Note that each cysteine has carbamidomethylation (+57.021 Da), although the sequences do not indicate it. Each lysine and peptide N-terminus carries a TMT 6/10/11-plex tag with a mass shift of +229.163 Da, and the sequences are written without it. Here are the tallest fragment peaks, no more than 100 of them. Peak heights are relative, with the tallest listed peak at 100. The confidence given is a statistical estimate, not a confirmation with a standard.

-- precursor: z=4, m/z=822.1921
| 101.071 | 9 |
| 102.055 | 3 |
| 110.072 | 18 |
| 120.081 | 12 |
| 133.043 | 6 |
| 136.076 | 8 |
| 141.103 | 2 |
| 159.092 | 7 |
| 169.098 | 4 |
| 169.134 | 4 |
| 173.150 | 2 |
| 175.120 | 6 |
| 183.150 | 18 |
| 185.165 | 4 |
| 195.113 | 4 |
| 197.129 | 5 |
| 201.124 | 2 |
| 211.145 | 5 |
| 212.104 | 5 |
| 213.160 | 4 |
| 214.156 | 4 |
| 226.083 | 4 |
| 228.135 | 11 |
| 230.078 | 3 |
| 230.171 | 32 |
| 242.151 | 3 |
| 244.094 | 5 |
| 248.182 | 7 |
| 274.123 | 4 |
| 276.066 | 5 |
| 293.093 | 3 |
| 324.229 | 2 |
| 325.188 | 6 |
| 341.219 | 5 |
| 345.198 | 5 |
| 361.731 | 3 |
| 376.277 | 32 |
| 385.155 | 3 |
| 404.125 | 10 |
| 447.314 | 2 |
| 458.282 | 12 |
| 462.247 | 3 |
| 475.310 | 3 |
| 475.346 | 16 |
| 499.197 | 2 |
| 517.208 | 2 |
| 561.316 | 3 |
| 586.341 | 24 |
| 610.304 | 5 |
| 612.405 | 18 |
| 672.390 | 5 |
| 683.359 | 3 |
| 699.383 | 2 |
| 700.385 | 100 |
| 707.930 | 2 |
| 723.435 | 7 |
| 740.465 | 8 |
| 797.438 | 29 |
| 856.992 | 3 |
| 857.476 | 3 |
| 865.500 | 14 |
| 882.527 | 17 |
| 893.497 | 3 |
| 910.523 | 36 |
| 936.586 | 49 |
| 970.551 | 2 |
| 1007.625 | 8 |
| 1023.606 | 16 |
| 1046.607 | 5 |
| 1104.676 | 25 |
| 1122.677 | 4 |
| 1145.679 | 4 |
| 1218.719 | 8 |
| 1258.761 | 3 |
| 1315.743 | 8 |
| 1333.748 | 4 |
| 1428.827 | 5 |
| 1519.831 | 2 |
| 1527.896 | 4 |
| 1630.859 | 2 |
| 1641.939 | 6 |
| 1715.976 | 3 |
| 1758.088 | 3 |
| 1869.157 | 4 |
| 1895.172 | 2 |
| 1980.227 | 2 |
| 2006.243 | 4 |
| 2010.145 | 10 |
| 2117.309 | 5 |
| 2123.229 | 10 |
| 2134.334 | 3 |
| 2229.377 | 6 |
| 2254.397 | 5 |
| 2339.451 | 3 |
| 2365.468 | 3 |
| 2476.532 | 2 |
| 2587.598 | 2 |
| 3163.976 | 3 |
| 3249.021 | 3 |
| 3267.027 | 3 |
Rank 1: DLQNPIIVQLCDQWDNPAPVQHVK [0.99]
Modifications: only the fixed ones | Molecular formula: C141[13C]8H235N37[15N]2O42S | Theoretical neutral mass: 3284.7382 Da | Precursor mass error: +0.3 ppm | Bonds covered: 18 of 23 | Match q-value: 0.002 | Protein: Structural maintenance of chromosomes flexible hinge domain-containing protein 1 (SMCHD1, A6NHR9) | Location: 1276-1299 | Organism: Homo sapiens | Precursor neutral mass: 3284.739 Da
Peaks accounted for: {"700.385": "b4", "936.586": "y6", "910.523": "b6", "230.171": "intact tag", "376.277": "y1", "797.438": "b5", "1104.676": "y8", "586.341": "b3", "110.072": "imm(H)", "183.150": "int. PI-CO", "612.405": "y3", "882.527": "a6", "1023.606": "b7", "475.346": "y2", "458.282": "b2", "228.135": "int. VQ", "404.125": "int. CDQ", "101.071": "imm(Q)", "740.465": "y4", "1315.743": "y10-H2O", "1007.625": "y7", "1218.719": "y9", "723.435": "y4-NH3", "159.092": "imm(W)", "325.188": "int. NPI", "133.043": "imm(C(cam))", "341.219": "int. IVQ", "197.129": "int. PV", "276.066": "int. CD", "211.145": "int. PI", "345.198": "b1", "244.094": "int. DQ", "212.104": "int. NP", "672.390": "a4", "1122.677": "b8", "185.165": "int. IV-CO", "169.134": "int. PV-CO", "274.123": "int. LC", "213.160": "int. IV", "169.098": "int. PA", "214.156": "int. LQ-CO", "1333.748": "y10", "683.359": "b4-NH3", "230.078": "int. DN", "242.151": "int. LQ", "462.247": "int. PVQH", "561.316": "int. PVQHV", "893.497": "b6-NH3", "517.208": "int. QLCD", "1519.831": "y11", "324.229": "int. PII", "141.103": "int. PA-CO", "1630.859": "y12-NH3"}

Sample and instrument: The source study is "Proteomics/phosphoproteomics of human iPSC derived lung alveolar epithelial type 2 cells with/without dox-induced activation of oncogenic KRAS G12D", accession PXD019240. Organism of origin: Homo sapiens. Sample conditions: strain: iPSC line with NKX2-1 GFP and SFTPC tdTomato reporters; material: iPSC-derived alveolar epithelial type 2 cells; genotype: doxycycline-inducible KRAS G12D in AAVS1; extract: whole proteome; tmt mix: doxycycline vs vehicle. Digest: trypsin. The instrument used was Q Exactive HF-X. Multiply charged fragments may be listed at their singly charged m/z, since the data were charge-deconvoluted.